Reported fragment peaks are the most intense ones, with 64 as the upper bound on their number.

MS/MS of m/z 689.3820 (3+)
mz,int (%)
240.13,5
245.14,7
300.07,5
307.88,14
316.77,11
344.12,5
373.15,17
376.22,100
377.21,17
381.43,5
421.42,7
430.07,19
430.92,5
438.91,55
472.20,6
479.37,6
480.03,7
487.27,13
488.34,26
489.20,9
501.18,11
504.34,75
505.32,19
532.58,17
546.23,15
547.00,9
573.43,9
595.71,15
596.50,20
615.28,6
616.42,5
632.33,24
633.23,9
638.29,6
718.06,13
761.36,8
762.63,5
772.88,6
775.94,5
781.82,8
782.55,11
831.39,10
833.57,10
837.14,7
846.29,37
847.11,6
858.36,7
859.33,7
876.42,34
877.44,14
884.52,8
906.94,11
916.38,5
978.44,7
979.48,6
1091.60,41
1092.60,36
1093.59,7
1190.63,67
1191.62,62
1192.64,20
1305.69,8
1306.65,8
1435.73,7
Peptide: SLVEIIEHGLVDEQQK(+229.16) (99%)
Molecular formula: C88[13C]4H153N22[15N]O30; Explained intensity: 68%; Bond coverage: 9 of 15; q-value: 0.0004; Protein: Splicing factor 3B subunit 1 (SF3B1, O75533); Protein positions: 685-700; Organism: Homo sapiens; Measured neutral mass: 2065.124 Da
Identified fragments: b3+ (300.07); y3++ (316.77); y1+ (376.22); y1+ 13C (377.21); y4++ (381.43); y5++ (438.91); y2-NH3+ (487.27); y6++ (488.34); y2+ (504.34); y2+ 13C (505.32); b10++ (546.23); y8++ (573.43); b11++ (595.71); y3-NH3+ (615.28); y3+ (632.33); y3+ 13C (633.23); b13++ (718.06); y4+ (761.36); b14-H2O++ (772.88); b14++ (781.82); b15++ (846.29); y5-H2O+ (858.36); y5+ (876.42); y5+ 13C (877.44); b9+ (978.44); b10+ (1091.60); b11+ (1190.63); b11+ 13C (1191.62); b12+ (1305.69); b12+ 13C (1306.65)

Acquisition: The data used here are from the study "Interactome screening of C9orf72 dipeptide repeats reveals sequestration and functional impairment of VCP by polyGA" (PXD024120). organism=Homo sapiens. Experimental condition: strain: HEK293T; material: cells; extract: streptavidin pull-down of biotinylated proteins; mixed conditions: BioID2 alone, BioID2-polyGP, -polyGA, -polyPA, -polyGR, -polyPR, pools. The digest was prepared with trypsin. These are CID spectra acquired on Orbitrap Fusion Lumos. Fragment m/z values are accurate only to about 0.5.